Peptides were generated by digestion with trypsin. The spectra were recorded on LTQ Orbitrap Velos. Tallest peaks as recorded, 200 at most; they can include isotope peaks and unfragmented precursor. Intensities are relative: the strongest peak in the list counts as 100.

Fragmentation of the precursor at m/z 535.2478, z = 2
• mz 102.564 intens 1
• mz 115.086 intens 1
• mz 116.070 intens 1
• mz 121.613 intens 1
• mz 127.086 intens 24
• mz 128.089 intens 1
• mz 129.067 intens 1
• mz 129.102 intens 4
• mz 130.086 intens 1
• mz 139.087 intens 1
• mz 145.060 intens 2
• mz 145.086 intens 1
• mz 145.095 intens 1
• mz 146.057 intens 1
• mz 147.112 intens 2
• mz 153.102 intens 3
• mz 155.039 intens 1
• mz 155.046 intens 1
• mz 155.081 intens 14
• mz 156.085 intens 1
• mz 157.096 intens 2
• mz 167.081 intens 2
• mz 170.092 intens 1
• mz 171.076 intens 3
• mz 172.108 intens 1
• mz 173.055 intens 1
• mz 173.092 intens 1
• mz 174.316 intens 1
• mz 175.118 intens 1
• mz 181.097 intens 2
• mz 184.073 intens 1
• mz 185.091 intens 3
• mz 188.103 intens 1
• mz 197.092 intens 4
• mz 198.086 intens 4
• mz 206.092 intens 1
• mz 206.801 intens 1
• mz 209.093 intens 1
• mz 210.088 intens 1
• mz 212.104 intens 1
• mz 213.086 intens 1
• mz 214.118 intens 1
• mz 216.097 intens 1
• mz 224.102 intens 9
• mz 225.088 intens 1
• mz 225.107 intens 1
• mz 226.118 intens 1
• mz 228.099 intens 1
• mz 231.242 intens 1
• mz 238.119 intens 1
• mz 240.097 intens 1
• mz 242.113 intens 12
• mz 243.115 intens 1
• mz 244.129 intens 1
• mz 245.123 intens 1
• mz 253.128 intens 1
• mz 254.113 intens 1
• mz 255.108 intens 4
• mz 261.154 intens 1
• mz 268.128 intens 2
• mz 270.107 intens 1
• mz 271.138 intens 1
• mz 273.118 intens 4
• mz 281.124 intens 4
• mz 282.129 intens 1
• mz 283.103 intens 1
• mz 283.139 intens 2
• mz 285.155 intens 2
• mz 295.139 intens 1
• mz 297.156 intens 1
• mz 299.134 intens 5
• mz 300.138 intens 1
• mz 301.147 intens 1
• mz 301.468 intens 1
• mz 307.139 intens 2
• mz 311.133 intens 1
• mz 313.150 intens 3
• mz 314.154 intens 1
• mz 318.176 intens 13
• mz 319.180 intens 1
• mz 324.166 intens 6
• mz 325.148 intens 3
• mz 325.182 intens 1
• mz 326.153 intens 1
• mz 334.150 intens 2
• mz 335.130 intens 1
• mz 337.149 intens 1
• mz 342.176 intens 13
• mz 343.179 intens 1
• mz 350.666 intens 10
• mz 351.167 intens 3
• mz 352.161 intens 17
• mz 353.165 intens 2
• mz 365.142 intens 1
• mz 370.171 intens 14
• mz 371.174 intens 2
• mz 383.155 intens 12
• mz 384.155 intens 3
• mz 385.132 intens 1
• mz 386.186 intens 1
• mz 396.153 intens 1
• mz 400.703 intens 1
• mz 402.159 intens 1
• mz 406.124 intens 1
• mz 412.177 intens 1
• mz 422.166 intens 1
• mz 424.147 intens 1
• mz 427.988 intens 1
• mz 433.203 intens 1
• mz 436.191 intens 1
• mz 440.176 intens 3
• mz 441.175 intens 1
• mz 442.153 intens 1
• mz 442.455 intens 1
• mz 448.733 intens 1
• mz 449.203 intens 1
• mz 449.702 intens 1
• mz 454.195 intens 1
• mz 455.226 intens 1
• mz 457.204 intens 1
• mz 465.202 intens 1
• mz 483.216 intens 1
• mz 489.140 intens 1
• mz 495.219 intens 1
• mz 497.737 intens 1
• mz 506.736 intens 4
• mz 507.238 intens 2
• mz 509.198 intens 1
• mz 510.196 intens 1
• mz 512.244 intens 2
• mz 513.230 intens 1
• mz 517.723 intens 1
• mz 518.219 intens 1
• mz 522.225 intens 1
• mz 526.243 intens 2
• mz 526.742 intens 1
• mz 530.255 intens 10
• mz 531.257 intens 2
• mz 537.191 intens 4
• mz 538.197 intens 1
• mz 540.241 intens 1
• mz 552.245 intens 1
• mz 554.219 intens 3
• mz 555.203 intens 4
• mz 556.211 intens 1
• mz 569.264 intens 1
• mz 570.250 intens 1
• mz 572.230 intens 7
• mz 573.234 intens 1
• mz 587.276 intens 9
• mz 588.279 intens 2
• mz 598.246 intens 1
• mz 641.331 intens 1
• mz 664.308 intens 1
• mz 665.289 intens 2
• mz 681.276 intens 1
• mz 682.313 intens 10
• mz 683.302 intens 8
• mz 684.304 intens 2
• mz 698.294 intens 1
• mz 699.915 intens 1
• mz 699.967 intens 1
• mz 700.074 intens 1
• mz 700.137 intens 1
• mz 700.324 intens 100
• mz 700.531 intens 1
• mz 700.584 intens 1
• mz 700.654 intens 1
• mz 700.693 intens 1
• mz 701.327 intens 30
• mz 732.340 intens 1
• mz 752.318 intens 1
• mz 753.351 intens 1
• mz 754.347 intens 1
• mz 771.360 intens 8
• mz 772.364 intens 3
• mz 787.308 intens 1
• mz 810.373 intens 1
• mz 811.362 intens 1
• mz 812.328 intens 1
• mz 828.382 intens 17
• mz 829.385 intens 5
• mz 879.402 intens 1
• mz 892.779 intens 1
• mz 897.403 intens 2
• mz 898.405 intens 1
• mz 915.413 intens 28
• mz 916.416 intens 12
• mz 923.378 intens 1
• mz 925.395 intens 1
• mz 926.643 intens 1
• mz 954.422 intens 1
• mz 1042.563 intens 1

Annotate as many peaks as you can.
147.112 [y1], 261.154 [y2], 318.176 [y3], 433.203 [y4], 530.255 [y5], 587.276 [y6], 700.324 [y7], 350.666 [y7²⁺], 771.360 [y8], 386.186 [y8²⁺], 828.382 [y9], 915.413 [y10], 506.736 [y11²⁺], 155.081 [b2], 242.113 [b3], 299.134 [b4], 370.171 [b5], 483.216 [b6], 540.241 [b7], 752.318 [b9], 923.378 [b11], 129.102 [y1-H2O], 130.086 [y1-NH3], 244.129 [y2-NH3], 301.147 [y3-NH3], 512.244 [y5-H2O], 513.230 [y5-NH3], 569.264 [y6-H2O], 570.250 [y6-NH3], 682.313 [y7-H2O], 683.302 [y7-NH3], 753.351 [y8-H2O], 810.373 [y9-H2O], 811.362 [y9-NH3], 897.403 [y10-H2O], 449.203 [y10-H2O²⁺], 497.737 [y11-H2O²⁺], 224.102 [b3-H2O], 281.124 [b4-H2O], 352.161 [b5-H2O], 522.225 [b7-H2O], 127.086 [a2], 214.118 [a3], 271.138 [a4], 342.176 [a5], 455.226 [a6], 526.243 [precursor-H2O²⁺], 129.067 [int(GA)], 145.060 [int(SG)], 157.096 [int(PS-CO)], 167.081 [int(PS-H2O)], 171.076 [int(P(ox)G)], 173.055 [int(DG)], 185.091 [int(PS)], 198.086 [int(SGA-H2O)], 213.086 [int(PD)], 216.097 [int(SGA)], 268.128 [int(P(ox)GP)], 270.107 [int(GPD)], 313.150 [int(PSGA)], 383.155 [int(P(ox)GPD)], 440.176 [int(P(ox)GPDG)], 554.219 [int(P(ox)GPDGN)], 128.089 [a2 isotope], 156.085 [b2 isotope], 225.107 [b3-H2O isotope], 243.115 [b3 isotope], 282.129 [b4-H2O isotope], 300.138 [b4 isotope], 314.154 [int(PSGA) isotope], 319.180 [y3 isotope], 343.179 [a5 isotope], 351.167 [y7²⁺ isotope], 353.165 [b5-H2O isotope], 371.174 [b5 isotope], 384.155 [int(P(ox)GPD) isotope], 441.175 [int(P(ox)GPDG) isotope], 449.702 [y10-H2O²⁺ isotope], 507.238 [y11²⁺ isotope], 526.742 [precursor-H2O²⁺ isotope], 531.257 [y5 isotope], 588.279 [y6 isotope], 684.304 [y7-NH3 isotope], 754.347 [y8-H2O isotope], 772.364 [y8 isotope], 829.385 [y9 isotope], 898.405 [y10-H2O isotope], 916.416 [y10 isotope]

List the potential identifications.
GPSGAP(ox)GPDGNK
Estimated probability: 90%